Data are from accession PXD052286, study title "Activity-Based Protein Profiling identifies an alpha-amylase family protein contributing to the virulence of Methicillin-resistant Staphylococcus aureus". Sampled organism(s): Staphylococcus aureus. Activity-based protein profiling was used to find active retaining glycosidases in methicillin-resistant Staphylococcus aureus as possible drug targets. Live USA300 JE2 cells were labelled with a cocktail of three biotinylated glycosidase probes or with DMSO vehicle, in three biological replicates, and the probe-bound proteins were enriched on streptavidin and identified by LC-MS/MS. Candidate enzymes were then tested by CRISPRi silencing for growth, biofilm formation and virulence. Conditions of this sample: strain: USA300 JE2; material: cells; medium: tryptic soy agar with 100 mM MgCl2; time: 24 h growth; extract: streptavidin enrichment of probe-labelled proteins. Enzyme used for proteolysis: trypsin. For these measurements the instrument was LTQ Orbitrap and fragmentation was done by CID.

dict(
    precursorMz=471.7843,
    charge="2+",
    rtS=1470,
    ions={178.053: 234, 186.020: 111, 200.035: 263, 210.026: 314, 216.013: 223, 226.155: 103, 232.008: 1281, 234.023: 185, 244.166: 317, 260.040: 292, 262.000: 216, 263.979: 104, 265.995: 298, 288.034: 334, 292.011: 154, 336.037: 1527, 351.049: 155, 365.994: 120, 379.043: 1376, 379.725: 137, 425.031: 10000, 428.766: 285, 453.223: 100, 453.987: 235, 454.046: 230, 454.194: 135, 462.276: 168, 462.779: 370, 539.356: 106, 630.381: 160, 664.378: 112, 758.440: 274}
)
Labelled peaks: 630.38 (y5), 758.44 (y6), 379.73 (y6 2+), 539.36 (b5), 462.78 (p-H2O 2+)
Candidate: AIQLLEQK (probable)
Chemical formula: C42H75N11O13
Calculated monoisotopic mass: 941.5546 Da
Matched intensity: 5%
Protein match: Leucine--tRNA ligase (leuS, P67512)
Position in protein: 394-401
Species: Staphylococcus aureus
Neutral mass: 941.554 Da
Residues the ladder does not order: A1-I2, E6-K8